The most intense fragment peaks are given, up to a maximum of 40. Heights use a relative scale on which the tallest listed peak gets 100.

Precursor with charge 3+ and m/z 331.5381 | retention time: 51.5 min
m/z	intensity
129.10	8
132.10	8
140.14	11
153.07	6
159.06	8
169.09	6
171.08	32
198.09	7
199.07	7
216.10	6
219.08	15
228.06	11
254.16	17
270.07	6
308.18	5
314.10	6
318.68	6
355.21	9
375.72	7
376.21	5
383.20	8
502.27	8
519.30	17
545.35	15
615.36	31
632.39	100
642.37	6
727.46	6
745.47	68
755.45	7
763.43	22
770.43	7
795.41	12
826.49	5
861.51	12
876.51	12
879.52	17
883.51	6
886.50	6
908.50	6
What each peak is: 132.10 [y1] | 254.16 [b2] | 318.68 [b5++] | 355.21 [a3] | 383.20 [b3] | 861.51 [b7]
Rank 1: PREPRPKL
Conf.: probable
PTMs: none
Molecular formula: C44H77N15O11
Calculated monoisotopic mass: 991.5927 Da
Precursor error: -0.2 ppm
Explained intensity: 11%
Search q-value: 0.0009
Protein: mRNA decay activator protein ZFP36L2 (ZFP36L2, P47974)
Position in protein: 247-254
Order taken from the database: P1-R2, P4-R5, P6-K7

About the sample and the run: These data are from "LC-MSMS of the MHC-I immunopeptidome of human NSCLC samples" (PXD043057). This one is from Homo sapiens. Sample details: material: lung tumor tissue; clinical group: non-small cell lung carcinoma; extract: MHC class I immunoprecipitation (W6/32), eluted peptides. The peptides were not produced by a protease digestion step. Data were collected on orbitrap.